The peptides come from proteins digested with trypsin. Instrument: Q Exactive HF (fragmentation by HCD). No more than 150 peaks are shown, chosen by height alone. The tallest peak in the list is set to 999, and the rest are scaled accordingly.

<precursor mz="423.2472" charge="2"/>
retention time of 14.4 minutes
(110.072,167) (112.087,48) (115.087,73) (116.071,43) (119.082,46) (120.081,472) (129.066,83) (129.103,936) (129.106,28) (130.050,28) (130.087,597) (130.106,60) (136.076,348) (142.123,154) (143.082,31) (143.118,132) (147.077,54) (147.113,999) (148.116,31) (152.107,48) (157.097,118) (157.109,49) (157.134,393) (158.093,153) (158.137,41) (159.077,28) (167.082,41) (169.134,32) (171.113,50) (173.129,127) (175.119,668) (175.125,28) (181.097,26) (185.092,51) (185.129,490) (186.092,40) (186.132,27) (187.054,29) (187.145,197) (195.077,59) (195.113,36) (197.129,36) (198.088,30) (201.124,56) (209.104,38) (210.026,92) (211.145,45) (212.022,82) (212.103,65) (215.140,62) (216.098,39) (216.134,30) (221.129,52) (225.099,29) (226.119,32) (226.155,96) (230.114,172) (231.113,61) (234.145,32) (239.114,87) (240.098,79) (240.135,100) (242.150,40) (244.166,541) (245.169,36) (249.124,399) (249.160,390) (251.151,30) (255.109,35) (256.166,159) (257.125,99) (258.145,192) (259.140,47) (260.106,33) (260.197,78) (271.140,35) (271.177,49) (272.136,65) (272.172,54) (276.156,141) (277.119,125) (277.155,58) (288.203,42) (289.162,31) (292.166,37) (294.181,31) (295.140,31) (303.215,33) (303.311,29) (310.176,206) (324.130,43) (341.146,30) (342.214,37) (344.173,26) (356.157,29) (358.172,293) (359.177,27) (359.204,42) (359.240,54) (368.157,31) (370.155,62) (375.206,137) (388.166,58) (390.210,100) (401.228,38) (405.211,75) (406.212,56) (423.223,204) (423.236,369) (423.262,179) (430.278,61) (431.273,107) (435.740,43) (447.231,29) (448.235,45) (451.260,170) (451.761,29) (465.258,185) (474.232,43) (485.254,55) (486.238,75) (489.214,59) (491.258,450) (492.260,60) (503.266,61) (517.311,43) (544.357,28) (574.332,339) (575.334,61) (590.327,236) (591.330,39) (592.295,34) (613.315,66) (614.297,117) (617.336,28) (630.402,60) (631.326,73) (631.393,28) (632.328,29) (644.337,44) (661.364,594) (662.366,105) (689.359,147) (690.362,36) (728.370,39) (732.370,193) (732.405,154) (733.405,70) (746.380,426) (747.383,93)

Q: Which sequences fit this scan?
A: LAAVTTNR
P(correct): 99%

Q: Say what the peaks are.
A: [(112.09, "immonium R-NH3"), (157.11, "y1-H2O"), (157.13, "a2"), (158.09, "y1-NH3"), (158.14, "a2 M+1"), (175.12, "y1"), (185.13, "b2"), (186.13, "b2 M+1"), (242.15, "int. AAV"), (256.17, "b3"), (272.14, "y2-NH3"), (289.16, "y2"), (390.21, "y3"), (474.23, "y4-NH3"), (491.26, "y4"), (492.26, "y4 M+1"), (590.33, "y5"), (591.33, "y5 M+1"), (644.34, "y6-NH3"), (661.36, "y6"), (662.37, "y6 M+1"), (732.41, "y7"), (733.41, "y7 M+1")]

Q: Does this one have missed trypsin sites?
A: Zero.

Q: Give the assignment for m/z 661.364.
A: Peak at m/z 661.364, assigned y6: the last 6 residues (AVTTNR), charge 1+.

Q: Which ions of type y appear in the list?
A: y1, y2, y3, y4, y5, y6 and y7.

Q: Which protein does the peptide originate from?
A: NADPH--cytochrome P450 reductase (Por, P37040), residues 283 to 290.